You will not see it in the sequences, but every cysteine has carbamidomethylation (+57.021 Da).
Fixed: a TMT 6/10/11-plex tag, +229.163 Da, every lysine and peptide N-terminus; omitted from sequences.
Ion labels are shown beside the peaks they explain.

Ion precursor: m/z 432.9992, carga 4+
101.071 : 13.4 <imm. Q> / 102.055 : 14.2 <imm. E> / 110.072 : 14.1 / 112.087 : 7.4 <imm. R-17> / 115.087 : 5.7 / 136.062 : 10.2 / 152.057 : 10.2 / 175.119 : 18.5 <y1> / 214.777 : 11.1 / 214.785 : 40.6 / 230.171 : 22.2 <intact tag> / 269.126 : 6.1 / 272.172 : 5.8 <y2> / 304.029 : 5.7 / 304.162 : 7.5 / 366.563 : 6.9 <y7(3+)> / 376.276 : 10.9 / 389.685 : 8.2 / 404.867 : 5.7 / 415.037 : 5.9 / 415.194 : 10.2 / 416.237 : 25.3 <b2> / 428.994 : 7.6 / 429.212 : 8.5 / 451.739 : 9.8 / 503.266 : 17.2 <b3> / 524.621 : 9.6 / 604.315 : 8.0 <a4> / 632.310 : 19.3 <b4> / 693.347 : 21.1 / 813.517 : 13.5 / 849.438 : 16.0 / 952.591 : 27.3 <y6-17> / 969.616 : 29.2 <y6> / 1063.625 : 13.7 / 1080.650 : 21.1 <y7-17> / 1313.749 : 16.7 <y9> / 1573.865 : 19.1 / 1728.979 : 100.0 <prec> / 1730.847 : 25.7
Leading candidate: ADSEQPSKRPR 0.99
Mods: only the fixed ones
Precursor error: -0.4 ppm
Cleavages seen: 6 of 10
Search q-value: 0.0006
Organism: Homo sapiens

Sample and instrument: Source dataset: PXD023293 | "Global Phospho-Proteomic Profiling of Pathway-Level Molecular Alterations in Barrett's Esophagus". organism=Homo sapiens. The sample: material: esophageal biopsy; multiplexed: Barrett's esophagus, paired adjacent normal and non-Barrett's control biopsies. Proteolysis: trypsin. Data acquired on Q Exactive HF-X. Fragment peaks have been charge-reduced to 1+ wherever their charge could be determined.